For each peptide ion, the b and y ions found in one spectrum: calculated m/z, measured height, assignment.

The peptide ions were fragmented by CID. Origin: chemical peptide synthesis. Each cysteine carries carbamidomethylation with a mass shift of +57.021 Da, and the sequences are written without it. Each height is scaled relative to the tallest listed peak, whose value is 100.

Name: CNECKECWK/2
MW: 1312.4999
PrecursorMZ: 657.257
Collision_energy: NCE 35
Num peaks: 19
275.081 36 b2
333.192 22 y2
404.123 50 b3
455.699 14 y6^2
491.165 6 b7^2
493.223 72 y3
520.220 10 y7^2
564.154 23 b4
577.242 31 y8^2
584.204 41 b8^2
622.265 70 y4
692.249 7 b5
750.360 46 y5
821.292 23 b6
910.391 100 y6
981.322 38 b7
1039.434 54 y7
1153.476 4 y8
1167.402 44 b8

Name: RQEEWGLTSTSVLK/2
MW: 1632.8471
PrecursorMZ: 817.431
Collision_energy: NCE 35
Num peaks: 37
260.197 19 y2
285.167 3 b2
359.265 12 y3
368.216 1 y7^2
414.210 17 b3
446.297 12 y4
450.222 9 b7^2
453.269 1 y9^2
500.746 23 b8^2
543.252 41 b4
544.262 16 b9^2
546.308 3 y10^2
547.345 11 y5
594.786 2 b10^2
610.830 5 y11^2
634.377 20 y6
638.302 9 b11^2
675.351 2 y12^2
687.836 4 b12^2
729.331 31 b5
735.425 31 y7
739.380 1 y13^2
744.378 10 b13^2
786.353 39 b6
848.509 6 y8
899.437 74 b7
905.530 21 y9
1000.485 47 b8
1087.517 20 b9
1091.609 34 y10
1188.564 22 b10
1220.652 18 y11
1275.596 24 b11
1349.695 5 y12
1374.665 100 b12
1477.753 9 y13
1487.749 71 b13

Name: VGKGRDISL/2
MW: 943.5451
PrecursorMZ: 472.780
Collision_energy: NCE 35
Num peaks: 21
157.097 2 b2
219.134 18 y2
249.661 1 b5^2
285.192 2 b3
302.177 1 y5^2
307.174 12 b6^2
332.218 7 y3
342.214 3 b4
363.716 27 b7^2
394.735 69 y7^2
407.233 54 b8^2
423.246 100 y8^2
447.245 1 y4
498.315 3 b5
603.346 2 y5
613.342 27 b6
660.367 54 y6
726.426 25 b7
788.462 6 y7
813.458 4 b8
845.484 10 y8

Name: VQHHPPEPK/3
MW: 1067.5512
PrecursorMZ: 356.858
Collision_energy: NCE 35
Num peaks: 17
147.113 4 y1
228.134 15 b2
244.166 56 y2
251.630 5 b4^2
284.160 43 y5^2
300.156 4 b5^2
352.690 2 y6^2
365.193 5 b3
413.204 100 b7^2
421.219 58 y7^2
461.730 10 b8^2
470.261 15 y4
485.249 8 y8^2
502.252 13 b4
567.314 15 y5
599.305 2 b5
825.400 1 b7

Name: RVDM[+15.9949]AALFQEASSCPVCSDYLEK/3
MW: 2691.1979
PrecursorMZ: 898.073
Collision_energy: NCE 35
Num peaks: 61
256.177 1 b2
276.155 3 y2
295.142 1 b5^2
334.169 1 y5^2
371.204 1 b3
387.202 1 b7^2
389.239 6 y3
460.737 4 b8^2
507.234 1 y8^2
518.239 2 b4
524.766 1 b9^2
552.303 6 y4
555.760 27 y9^2
589.276 21 b5
589.287 21 b10^2
624.806 13 b11^2
635.776 25 y10^2
660.313 11 b6
667.330 10 y5
668.322 18 b12^2
679.292 7 y11^2
711.838 7 b13^2
722.808 11 y12^2
754.362 19 y6
758.326 6 y13^2
773.397 22 b7
791.853 41 b14^2
840.379 6 b15^2
886.877 22 y15^2
889.914 13 b16^2
914.392 33 y7
920.466 12 b8
960.411 9 y16^2
969.929 14 b17^2
1013.445 10 b18^2
1013.461 10 y8
1016.953 2 y17^2
1048.524 6 b9
1052.472 1 y18^2
1070.958 2 b19^2
1087.990 1 y19^2
1110.514 100 y9
1161.508 1 y20^2
1177.567 8 b10
1209.032 19 b21^2
1219.021 1 y21^2
1248.604 14 b11
1268.556 1 y22^2
1270.544 25 y10
1273.553 31 b22^2
1335.636 5 b12
1357.576 10 y11
1422.668 6 b13
1444.608 8 y12
1515.645 3 y13
1582.699 6 b14
1644.688 1 y14
1679.752 1 b15
1772.747 1 y15
1778.820 1 b16
1919.815 1 y16

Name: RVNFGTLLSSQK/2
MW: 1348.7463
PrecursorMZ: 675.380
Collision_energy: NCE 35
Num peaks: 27
256.177 1 b2
275.171 5 y2
338.182 1 b6^2
338.205 1 y6^2
362.203 15 y3
370.220 5 b3
394.724 3 b7^2
417.240 1 y8^2
449.235 35 y4
451.266 7 b8^2
494.782 8 b9^2
517.288 7 b4
538.298 2 b10^2
562.320 21 y5
574.310 8 b5
597.330 1 y11^2
602.328 1 b11^2
776.451 3 y7
788.441 61 b7
833.473 8 y8
901.525 100 b8
980.541 6 y9
988.557 43 b9
1075.589 34 b10
1094.584 4 y10
1193.652 4 y11
1203.648 48 b11

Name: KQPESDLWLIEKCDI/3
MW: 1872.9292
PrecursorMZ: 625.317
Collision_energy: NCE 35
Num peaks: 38
177.610 1 b3^2
242.132 1 b4^2
247.129 2 y2
257.161 1 b2
268.131 1 y4^2
343.161 1 b6^2
354.214 1 b3
389.194 7 y6^2
407.159 3 y3
445.736 5 y7^2
483.256 2 b4
492.743 7 b8^2
535.254 10 y4
549.285 23 b9^2
570.288 2 b5
595.318 2 y9^2
605.827 23 b10^2
664.297 17 y5
670.348 12 b11^2
685.315 2 b6
696.347 1 y11^2
734.396 12 b12^2
760.869 1 y12^2
777.381 18 y6
798.399 5 b7
809.395 1 y13^2
814.411 23 b13^2
871.925 100 b14^2
873.424 38 y14^2
890.465 4 y7
984.479 5 b8
1076.544 1 y8
1097.563 4 b9
1189.629 1 y9
1210.647 1 b10
1304.656 1 y10
1339.689 1 b11
1467.784 1 b12

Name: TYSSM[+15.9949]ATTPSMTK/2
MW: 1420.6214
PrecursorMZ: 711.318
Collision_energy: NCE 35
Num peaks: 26
248.160 5 y2
265.118 12 b2
352.150 4 b3
379.201 4 y3
418.713 1 y8^2
439.182 1 b4
466.233 3 y4
492.230 4 y9^2
535.746 4 y10^2
563.286 100 y5
579.263 29 y11^2
586.218 5 b5
657.255 9 b6
660.794 7 y12^2
664.333 43 y6
758.303 9 b7
765.381 37 y7
836.418 36 y8
859.350 20 b8
956.403 1 b9
983.454 15 y9
1043.435 3 b10
1070.486 20 y10
1157.518 67 y11
1174.475 6 b11
1275.523 4 b12

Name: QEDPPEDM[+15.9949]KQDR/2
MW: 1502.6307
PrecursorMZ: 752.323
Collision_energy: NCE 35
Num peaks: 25
258.108 1 b2
290.146 1 y2
373.135 4 b3
418.204 1 y3
469.206 1 y7^2
470.188 1 b4
517.732 1 y8^2
546.299 1 y4
566.259 100 y9^2
607.753 1 b10^2
623.772 2 y10^2
665.267 1 b11^2
688.293 1 y11^2
693.335 5 y5
696.284 1 b6
808.362 1 y6
811.310 1 b7
937.404 1 y7
958.346 1 b8
1034.457 1 y8
1086.441 1 b9
1131.510 15 y9
1214.499 1 b10
1246.537 1 y10
1329.526 1 b11

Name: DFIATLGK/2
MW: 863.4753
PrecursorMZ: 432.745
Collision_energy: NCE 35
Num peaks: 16
147.113 1 y1
204.134 3 y2
245.155 1 y5^2
263.103 52 b2
301.697 2 y6^2
317.218 3 y3
375.231 2 y7^2
376.187 26 b3
418.266 12 y4
447.224 5 b4
489.303 69 y5
548.271 2 b5
602.387 100 y6
661.356 1 b6
718.377 1 b7
749.456 1 y7

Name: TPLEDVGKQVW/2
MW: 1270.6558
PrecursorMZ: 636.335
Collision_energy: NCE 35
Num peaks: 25
199.108 2 b2
205.097 26 y1
304.166 20 y2
309.174 1 y5^2
312.192 9 b3
416.222 1 y7^2
432.224 5 y3
441.234 16 b4
484.756 13 b9^2
534.290 64 b10^2
537.285 6 y9^2
556.261 26 b5
560.319 8 y4
585.811 17 y10^2
617.341 37 y5
655.330 18 b6
712.351 6 b7
716.409 21 y6
831.436 23 y7
840.446 31 b8
960.479 11 y8
968.505 46 b9
1067.573 100 b10
1073.563 8 y9
1170.615 1 y10

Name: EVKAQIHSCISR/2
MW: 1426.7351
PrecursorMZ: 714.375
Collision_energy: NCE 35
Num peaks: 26
262.151 2 y2
357.213 8 b3
375.235 9 y3
428.250 9 b4
500.753 7 y8^2
527.261 4 b9^2
535.266 23 y4
536.272 18 y9^2
556.309 12 b5
583.803 3 b10^2
600.319 100 y10^2
622.298 72 y5
627.319 16 b11^2
649.854 72 y11^2
669.393 40 b6
759.357 85 y6
806.452 21 b7
872.441 40 y7
893.484 14 b8
1000.499 46 y8
1053.515 3 b9
1071.536 59 y9
1166.599 10 b10
1199.631 8 y10
1253.631 4 b11
1298.700 1 y11